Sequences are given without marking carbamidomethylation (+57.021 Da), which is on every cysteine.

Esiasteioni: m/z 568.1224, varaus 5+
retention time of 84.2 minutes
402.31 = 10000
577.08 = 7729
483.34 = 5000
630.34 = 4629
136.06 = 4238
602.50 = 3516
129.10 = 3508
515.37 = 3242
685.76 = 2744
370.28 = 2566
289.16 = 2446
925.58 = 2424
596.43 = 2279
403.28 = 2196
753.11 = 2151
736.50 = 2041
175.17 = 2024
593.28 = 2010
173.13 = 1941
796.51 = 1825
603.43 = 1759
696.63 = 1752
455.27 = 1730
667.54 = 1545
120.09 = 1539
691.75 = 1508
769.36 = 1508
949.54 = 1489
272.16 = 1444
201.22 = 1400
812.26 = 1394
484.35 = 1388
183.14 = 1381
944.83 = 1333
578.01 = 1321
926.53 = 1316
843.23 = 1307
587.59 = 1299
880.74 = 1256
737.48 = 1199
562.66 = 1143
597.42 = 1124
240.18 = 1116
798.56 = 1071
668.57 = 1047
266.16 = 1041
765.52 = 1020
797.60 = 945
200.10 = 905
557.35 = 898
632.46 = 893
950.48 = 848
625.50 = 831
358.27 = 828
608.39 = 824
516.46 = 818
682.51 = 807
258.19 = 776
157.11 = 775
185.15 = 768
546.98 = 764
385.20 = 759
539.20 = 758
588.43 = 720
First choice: RAAAILAEEKVPLFIHQPSYSILNR
Reliability: very high
Alternatives: none
Mods: none
Bonds covered: 17 of 24
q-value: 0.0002
Order taken from the database: R1-A4, K10-V11, L13-I15, P18-S19
Peaks accounted for: immonium F 120.09; a(1)+ 129.10; immonium Y 136.06; y(1)-H2O+ 157.11; y(1)+ 175.17; y(4)++ 258.19; y(2)-NH3+ 272.16; y(2)+ 289.16; b(4)+ 370.28; y(3)-NH3+ 385.20; y(3)+ 402.31; y(3)+ isotope 403.28; b(5)+ 483.34; b(5)+ isotope 484.35; y(4)+ 515.37; y(4)+ isotope 516.46; y(9)++ 539.20; b(11)++ 577.08; b(6)+ 596.43; b(6)+ isotope 597.42; y(5)+ 602.50; y(5)+ isotope 603.43; b(12)++ 625.50; b(17)+++ 630.34; b(7)+ 667.54; y(6)+ 765.52; b(8)+ 796.51; b(8)+ isotope 797.60; b(15)++ 812.26; y(14)++ 843.23; b(16)++ 880.74; b(9)+ 925.58; b(9)+ isotope 926.53; b(17)++ 944.83; y(8)+ 949.54; y(8)+ isotope 950.48

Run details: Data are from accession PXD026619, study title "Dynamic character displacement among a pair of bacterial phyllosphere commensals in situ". Species in the dataset: Rhizobium sp. Leaf68 and Sphingomonas sp. Leaf257. Two leaf commensal bacteria, Sphingomonas Leaf257 and Rhizobium Leaf68, were recovered from Arabidopsis phyllosphere after mono- or co-colonization and their proteomes compared. Growth on agar served as a reference to in planta conditions. The aim was to test whether co-occurrence shifts proteome allocation. The sample was digested using trypsin. The instrument in this experiment was Orbitrap Fusion; ions were fragmented by HCD. MS2 resolution: low (0.5 m/z tolerance).